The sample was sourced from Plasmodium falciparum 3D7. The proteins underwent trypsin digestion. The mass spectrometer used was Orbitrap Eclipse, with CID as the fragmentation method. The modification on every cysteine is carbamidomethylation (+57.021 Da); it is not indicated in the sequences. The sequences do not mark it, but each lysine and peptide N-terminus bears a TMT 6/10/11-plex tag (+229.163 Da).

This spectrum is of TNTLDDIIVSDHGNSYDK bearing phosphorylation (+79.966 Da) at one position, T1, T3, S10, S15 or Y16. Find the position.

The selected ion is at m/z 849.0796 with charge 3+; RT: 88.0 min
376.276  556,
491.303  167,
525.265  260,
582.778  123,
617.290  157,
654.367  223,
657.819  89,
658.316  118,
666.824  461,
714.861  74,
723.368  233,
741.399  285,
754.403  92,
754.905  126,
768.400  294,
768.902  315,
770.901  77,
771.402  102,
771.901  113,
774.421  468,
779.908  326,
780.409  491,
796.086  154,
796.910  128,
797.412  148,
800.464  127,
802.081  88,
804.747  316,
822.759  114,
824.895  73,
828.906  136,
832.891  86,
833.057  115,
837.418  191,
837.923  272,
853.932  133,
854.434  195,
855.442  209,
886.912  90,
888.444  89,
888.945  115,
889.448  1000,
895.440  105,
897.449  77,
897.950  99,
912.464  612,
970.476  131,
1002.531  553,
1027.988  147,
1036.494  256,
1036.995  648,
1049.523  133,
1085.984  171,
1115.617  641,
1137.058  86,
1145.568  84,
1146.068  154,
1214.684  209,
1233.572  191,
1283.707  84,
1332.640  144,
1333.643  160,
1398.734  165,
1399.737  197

The fragment evidence, y7(2+) at 525.265, y4 at 741.399 and y6 at 912.464, agrees with S10 but not with S15. Modification at S10 explains y7(2+) at 525.265, y4 at 741.399 and y6 at 912.464; modification at Y16 does not. What is seen for b6 at 889.448, b7 at 1002.531 and b8 at 1115.617 fits S10 and does not fit T3. It is on S10, making the peptide TNTLDDIIVS(+79.97)DHGNSYDK.

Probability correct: 99%
Fragment assignments:
m/z 376.276: y1
m/z 491.303: y2
m/z 525.265: y7(2+)
m/z 582.778: y8(2+)
m/z 617.290: y9-98(2+)
m/z 654.367: y3
m/z 666.824: y10-98(2+)
m/z 723.368: y11-98(2+)
m/z 741.399: y4
m/z 768.400: b12-98(2+)
m/z 768.902: b12-98(2+) M+1
m/z 774.421: b5
m/z 779.908: y12-98(2+)
m/z 780.409: y12-98(2+) M+1
m/z 796.910: b13-98(2+)
m/z 797.412: b13-98(2+) M+1
m/z 853.932: b14-98(2+)
m/z 854.434: b14-98(2+) M+1
m/z 855.442: y5
m/z 889.448: b6
m/z 895.440: y6-17
m/z 897.449: b15-98(2+)
m/z 897.950: b15-98(2+) M+1
m/z 912.464: y6
m/z 1002.531: b7
m/z 1036.494: b17-98(2+)
m/z 1049.523: y7
m/z 1115.617: b8
m/z 1214.684: b9
m/z 1233.572: y9-98
m/z 1283.707: b10-98
m/z 1332.640: y10-98
m/z 1333.643: y10-98 M+1
m/z 1398.734: b11-98
m/z 1399.737: b11-98 M+1